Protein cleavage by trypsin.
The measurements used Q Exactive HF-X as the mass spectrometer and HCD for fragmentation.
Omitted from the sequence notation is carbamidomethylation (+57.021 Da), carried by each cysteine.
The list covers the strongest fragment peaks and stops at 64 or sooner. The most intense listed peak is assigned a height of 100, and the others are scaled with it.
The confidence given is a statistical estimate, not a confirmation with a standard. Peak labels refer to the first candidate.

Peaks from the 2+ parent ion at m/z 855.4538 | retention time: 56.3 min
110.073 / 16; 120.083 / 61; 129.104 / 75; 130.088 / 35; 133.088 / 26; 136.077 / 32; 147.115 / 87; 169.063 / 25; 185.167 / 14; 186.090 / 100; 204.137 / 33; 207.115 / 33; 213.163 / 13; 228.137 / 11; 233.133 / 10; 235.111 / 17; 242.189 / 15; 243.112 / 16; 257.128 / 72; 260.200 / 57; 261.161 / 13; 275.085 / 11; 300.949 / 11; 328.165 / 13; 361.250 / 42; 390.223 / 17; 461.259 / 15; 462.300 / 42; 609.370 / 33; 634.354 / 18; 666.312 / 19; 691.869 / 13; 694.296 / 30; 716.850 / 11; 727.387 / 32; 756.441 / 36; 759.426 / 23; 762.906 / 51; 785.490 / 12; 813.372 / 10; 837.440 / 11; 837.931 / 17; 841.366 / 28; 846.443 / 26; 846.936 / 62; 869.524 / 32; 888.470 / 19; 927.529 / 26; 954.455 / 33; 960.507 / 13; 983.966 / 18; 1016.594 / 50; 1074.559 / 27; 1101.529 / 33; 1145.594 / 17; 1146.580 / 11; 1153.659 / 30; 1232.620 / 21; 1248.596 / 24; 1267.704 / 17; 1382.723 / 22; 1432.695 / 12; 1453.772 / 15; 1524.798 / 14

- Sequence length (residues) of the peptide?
  15 residues in total.

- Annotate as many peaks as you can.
  110.07	immonium H
120.08	immonium F
129.10	y1-18
130.09	y1-17
147.12	y1
169.06	b2-17
186.09	b2
242.19	y2-18
257.13	b3
260.20	y2
328.17	b4
361.25	y3
462.30	y4
609.37	y5
634.35	y10^2
666.31	b12-18^2
691.87	y11^2
694.30	b7
716.85	b13-18^2
727.39	y12^2
756.44	y6
762.91	y13^2
813.37	a8
841.37	b8
846.44	precursor-18^2
846.94	precursor-17^2
869.52	y7
954.46	b9
1016.59	y8
1101.53	b10
1153.66	y9
1248.60	b11
1267.70	y10
1382.72	y11
1432.70	b13-18
1453.77	y12
1524.80	y13

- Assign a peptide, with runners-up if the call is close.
  GQAADNHFLFFTTLK, 0.90

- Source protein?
  DNA gyrase subunit A (gyrA, A0AAW9K1X2, Carnobacterium maltaromaticum), residues 606 to 620.

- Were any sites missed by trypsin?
  There are none.

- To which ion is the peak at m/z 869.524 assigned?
  The peak at m/z 869.524 is y7: the last 7 residues (LFFTTLK), charge 1+.

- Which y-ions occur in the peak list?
  y1, y2, y3, y4, y5, y6, y7, y8, y9, y10, y11, y12 and y13.